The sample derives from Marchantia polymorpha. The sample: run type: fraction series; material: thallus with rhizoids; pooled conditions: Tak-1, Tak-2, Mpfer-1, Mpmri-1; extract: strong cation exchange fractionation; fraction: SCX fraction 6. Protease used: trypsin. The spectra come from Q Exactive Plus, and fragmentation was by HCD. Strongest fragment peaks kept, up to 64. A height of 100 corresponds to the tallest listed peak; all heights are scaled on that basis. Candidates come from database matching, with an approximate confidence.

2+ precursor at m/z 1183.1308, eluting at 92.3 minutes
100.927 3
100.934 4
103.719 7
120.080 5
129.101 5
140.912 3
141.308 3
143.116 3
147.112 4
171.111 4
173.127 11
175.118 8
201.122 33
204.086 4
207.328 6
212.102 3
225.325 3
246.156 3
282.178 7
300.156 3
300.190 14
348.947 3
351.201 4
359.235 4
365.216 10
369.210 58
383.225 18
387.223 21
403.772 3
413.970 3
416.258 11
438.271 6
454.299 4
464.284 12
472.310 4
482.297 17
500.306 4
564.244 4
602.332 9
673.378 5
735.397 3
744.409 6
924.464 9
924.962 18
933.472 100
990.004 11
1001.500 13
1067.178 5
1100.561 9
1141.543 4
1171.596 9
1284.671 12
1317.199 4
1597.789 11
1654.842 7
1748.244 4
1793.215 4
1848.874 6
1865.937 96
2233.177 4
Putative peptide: TVVSIPNGPSELAVQEAAWGLAR - very high, 99%
Theoretical neutral mass: 2364.2438 Da | Mass error: +1.4 ppm | Intensity explained: 74% | Bond coverage: 15 of 22 | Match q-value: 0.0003 | Measured neutral mass: 2364.247 Da | Residues whose order the peaks leave open: T1-V2, P6-N7, G8-L12, Q15-E16
Peaks accounted for: 143.116 int AV-CO, 171.111 int AV, 173.127 a2, 175.118 y1, 201.122 b2, 212.102 int PN, 246.156 y2, 282.178 b3-H2O, 300.190 b3, 359.235 y3, 369.210 b4-H2O, 387.223 b4, 416.258 y4, 472.310 a5, 482.297 b5-H2O, 500.306 b5, 602.332 y5, 673.378 y6, 744.409 y7, 924.464 y18-H2O++, 924.962 y18-NH3++, 933.472 y18++, 990.004 y19++, 1001.500 y9, 1100.561 y10, 1171.596 y11, 1654.842 y16, 1865.937 y18